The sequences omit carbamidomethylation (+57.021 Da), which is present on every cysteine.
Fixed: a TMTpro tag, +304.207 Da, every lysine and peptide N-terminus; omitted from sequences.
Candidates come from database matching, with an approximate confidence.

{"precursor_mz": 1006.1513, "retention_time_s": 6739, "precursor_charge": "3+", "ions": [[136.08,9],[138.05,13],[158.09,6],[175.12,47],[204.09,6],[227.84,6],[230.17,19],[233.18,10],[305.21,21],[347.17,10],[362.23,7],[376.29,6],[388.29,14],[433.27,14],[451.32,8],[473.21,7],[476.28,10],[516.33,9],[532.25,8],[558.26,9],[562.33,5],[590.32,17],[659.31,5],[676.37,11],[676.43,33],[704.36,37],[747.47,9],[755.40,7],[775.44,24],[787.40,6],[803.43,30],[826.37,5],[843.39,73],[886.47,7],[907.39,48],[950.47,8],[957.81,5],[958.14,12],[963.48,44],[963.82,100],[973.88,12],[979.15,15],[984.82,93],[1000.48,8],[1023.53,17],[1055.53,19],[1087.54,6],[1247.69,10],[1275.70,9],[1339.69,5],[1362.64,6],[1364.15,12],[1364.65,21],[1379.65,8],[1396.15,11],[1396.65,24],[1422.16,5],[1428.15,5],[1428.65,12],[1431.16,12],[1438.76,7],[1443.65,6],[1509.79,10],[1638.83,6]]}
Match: GNNNVM(ox)SNYEAYKPSTGAM(ox)GDR [near certain, 99%]
PTMs: oxidation on M6 and oxidation on M19 | Calculated monoisotopic mass: 3015.4312 Da | Precursor mass error: +0.3 ppm | Share of listed intensity explained: 57% | Bonds covered: 12 of 21 | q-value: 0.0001 | From protein: ATP-dependent RNA helicase DDX42 (DDX42, Q86XP3) | Position in protein: 674-695 | Observed mass: 3015.432 Da | Order not shown by the fragments: S7-E10, A11-Y12, P14-M19
Identified fragments: {"136.08": "Imm-Y", "158.09": "y1-17", "175.12": "y1", "305.21": "cleaved tag", "347.17": "y3", "362.23": "b1", "476.28": "b2", "558.26": "y6-64", "562.33": "a3", "590.32": "b3", "659.31": "y7-64", "676.37": "a4", "704.36": "b4", "755.40": "y12-64^2+", "775.44": "a5", "787.40": "y12^2+", "803.43": "b5", "843.39": "y9-64", "886.47": "b6-64", "907.39": "y9", "950.47": "b6", "984.82": "parent-64^3+", "1000.48": "parent-17^3+", "1055.53": "b13^2+", "1087.54": "b8-64", "1275.70": "y10-64", "1339.69": "y10", "1364.15": "b20^2+", "1364.65": "b20^2+ isotope", "1379.65": "b10-64", "1438.76": "y11-64", "1443.65": "b10", "1509.79": "y12-64", "1638.83": "y13-64"}

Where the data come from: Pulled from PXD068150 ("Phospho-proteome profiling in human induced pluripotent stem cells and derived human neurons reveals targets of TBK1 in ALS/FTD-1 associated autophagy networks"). The sample derives from Homo sapiens. Sample conditions: method: TMTpro 18-plex, Orbitrap HCD MS2. Enzyme: trypsin. Precursors were fragmented using HCD.